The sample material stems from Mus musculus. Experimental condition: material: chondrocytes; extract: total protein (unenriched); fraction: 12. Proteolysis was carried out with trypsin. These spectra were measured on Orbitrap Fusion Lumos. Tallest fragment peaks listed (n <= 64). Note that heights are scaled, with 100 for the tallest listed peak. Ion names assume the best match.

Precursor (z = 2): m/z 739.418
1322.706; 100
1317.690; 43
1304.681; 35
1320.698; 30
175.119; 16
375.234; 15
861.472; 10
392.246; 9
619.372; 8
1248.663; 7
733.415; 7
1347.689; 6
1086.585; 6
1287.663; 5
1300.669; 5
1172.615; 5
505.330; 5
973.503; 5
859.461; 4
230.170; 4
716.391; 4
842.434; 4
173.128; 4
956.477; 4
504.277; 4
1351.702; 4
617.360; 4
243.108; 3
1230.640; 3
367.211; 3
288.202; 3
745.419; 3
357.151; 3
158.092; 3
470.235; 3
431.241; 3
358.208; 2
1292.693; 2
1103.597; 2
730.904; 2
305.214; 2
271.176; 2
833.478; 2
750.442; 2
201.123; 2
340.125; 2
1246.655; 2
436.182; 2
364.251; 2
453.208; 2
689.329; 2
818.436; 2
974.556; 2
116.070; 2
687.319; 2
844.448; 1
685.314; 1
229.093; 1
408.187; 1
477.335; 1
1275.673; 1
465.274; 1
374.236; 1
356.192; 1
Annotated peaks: y1 +R (175.119) | y2 +I (288.202) | y3 +S (375.234) | y4 +E (504.277) | y5 +I (617.360) | y6 +Q (745.419) | y7 +N (859.461) | y8 +N (973.503) | y9 +L (1086.585) | b1 +[TMTpro]-S (392.246) | b2 +L (505.330) | b3 +N (619.372) | b4 +N (733.415) | b5 +Q (861.472) | b6 +I (974.556) | b7 +E (1103.597) | y1-NH3 (158.092) | y2-NH3 (271.176) | y3-NH3 (358.208) | y7-NH3 (842.434) | y8-NH3 (956.477) | b4-NH3 (716.391) | b5-NH3 (844.448) | b8-H2O (1172.615) | a1 (364.251) | a2 (477.335) | a5 (833.478) | precursor-NH3++ (730.904) | int(NQI) (356.192) | int(NNQ) (357.151) | int(LNNQ) (470.235) | tag ion (305.214)
ID: [TMTpro]-SLNNQIESIR
Match confidence: 0.99
Calculated monoisotopic mass: 1476.8221 Da; Intensity explained: 34%; Cleavages seen: 9 of 9; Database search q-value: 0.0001; From protein: Collagen alpha-1(II) chain (Col2a1, P28481); Species: Mus musculus; Observed mass: 1476.821 Da; Residues whose order the peaks leave open: none